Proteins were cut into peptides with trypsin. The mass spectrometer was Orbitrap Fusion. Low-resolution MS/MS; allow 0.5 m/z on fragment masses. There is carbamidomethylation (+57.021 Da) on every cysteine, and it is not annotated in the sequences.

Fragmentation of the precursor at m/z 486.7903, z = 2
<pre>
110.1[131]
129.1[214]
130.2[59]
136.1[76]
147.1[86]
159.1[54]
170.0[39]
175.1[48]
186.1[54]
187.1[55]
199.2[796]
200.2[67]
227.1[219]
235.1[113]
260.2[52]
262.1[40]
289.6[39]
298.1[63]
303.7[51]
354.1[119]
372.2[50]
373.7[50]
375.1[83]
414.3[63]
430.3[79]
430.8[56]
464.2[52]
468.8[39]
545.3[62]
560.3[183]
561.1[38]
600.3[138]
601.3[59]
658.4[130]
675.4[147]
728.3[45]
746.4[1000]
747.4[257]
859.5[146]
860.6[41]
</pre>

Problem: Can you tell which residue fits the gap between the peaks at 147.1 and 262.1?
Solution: The distance between the peaks is 115.0, which fits the residue mass of aspartate (D), 115.0.

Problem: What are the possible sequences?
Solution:
1) LIADGKLDK	99%

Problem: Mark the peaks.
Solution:
ion	m/z
y1-H2O	129.1
y1	147.1
a2	199.2
b2	227.1
y2	262.1
b3	298.1
y7++	373.7
y3	375.1
y8++	430.3
y5	560.3
y6-NH3	658.4
y6	675.4
y7	746.4
y7 iso1	747.4
y8	859.5
y8 iso1	860.6

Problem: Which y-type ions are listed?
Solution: y1, y2, y3, y5, y6, y7 and y8.